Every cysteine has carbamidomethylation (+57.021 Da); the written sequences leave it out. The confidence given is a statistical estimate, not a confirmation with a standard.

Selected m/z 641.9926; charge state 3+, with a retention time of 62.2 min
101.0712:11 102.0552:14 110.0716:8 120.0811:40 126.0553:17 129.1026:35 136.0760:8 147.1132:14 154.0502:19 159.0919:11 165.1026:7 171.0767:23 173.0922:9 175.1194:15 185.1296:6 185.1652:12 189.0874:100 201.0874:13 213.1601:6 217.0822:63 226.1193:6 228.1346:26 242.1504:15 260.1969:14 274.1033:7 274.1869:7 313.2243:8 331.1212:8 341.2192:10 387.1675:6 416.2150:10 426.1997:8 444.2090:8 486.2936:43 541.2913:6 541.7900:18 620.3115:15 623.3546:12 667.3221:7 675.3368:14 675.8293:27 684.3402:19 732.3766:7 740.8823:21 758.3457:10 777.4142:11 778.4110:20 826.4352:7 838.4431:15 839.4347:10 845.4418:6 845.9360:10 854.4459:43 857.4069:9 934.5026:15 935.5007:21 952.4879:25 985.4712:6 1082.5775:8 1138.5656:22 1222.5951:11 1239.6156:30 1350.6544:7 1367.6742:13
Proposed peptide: SEGGLIQTWNSQHPELK
Confidence: high
Elemental formula: C84H130N24O28
Calculated mass: 1922.9486 Da
Matched intensity: 66%
Bonds covered: 12 of 16
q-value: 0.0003
Neutral mass: 1922.956 Da
Residues whose order the peaks leave open: S1-E2, G4-L5, S11-Q12, P14-E15
Annotation: 189.0874 -> a2; 217.0822 -> b2; 854.4459 -> y15++; 486.2936 -> y4; 129.1026 -> y1-H2O; 1239.6156 -> y10; 675.8293 -> y11-NH3++; 228.1346 -> internal-GGL; 952.4879 -> y8; 1138.5656 -> y9; 740.8823 -> y12++; 684.3402 -> y11++; 242.1504 -> internal-IQ; 838.4431 -> y7; 620.3115 -> y10++; 675.3368 -> y11-H2O++; 260.1969 -> y2; 147.1132 -> y1; 102.0552 -> imm. E; 1367.6742 -> y11; 623.3546 -> y5; 1222.5951 -> y10-NH3; 101.0712 -> imm. Q; 159.0919 -> imm. W; 845.9360 -> y15-NH3++; 416.2150 -> a5; 341.2192 -> internal-GGLI; 426.1997 -> b5-H2O; 444.2090 -> b5; 110.0716 -> imm. H; 274.1033 -> b3; 1350.6544 -> y11-NH3; 845.4418 -> y15-H2O++

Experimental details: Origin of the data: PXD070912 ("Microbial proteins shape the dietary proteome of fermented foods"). Digest: trypsin. Which instrument and fragmentation? Orbitrap Exploris 480 and HCD.